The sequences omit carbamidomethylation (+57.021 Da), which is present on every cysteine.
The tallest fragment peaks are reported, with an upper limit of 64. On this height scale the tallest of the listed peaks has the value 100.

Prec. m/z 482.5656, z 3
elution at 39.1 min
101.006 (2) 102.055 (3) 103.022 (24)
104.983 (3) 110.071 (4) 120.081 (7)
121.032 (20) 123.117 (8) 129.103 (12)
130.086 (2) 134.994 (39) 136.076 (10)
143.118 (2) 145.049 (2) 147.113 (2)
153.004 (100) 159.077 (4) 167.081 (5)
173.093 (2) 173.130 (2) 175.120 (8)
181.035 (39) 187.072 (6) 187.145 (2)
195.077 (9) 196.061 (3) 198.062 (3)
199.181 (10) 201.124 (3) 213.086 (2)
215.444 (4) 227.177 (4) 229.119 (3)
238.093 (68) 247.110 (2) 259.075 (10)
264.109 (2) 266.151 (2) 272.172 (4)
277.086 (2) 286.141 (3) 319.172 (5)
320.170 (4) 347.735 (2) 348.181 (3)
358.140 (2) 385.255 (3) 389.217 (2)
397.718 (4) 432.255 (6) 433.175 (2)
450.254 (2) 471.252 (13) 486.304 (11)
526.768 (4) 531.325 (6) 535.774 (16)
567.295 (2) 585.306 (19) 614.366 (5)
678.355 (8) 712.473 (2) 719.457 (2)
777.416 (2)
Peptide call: EM(+15.99)VEFVSNYRR
How sure: very high, 99%
PTMs: oxidation on M2 | Molecular formula: C62H96N18O20S | Precursor mass error: -1.3 ppm | Explained intensity: 18% | Bond coverage: 6 of 10 | Source protein: Photosystem II 11 kDa protein (PSB, D8LJ72) | Location: 140-150 | Species: Ectocarpus siliculosus | Stretches of unproven order: E1-M2, S7-R10
Annotation: 585.306 [y9²⁺], 535.774 [y8²⁺], 471.252 [y7²⁺], 259.075 [b2-H2O], 136.076 [immonium Y], 175.120 [y1], 120.081 [immonium F], 397.718 [y6²⁺], 526.768 [y8-H2O²⁺], 348.181 [y5²⁺], 102.055 [a1], 277.086 [b2], 213.086 [b2-CH4SO], 358.140 [b3-H2O]

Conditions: Derived from Ectocarpus siliculosus. Experimental condition: strain: Ec32; material: histones from isolated nuclei; extract: acid-extracted histones, SDS-PAGE gel band, protease digest. The protease used was trypsin. The instrument was Q Exactive HF-X, and the fragmentation method was HCD.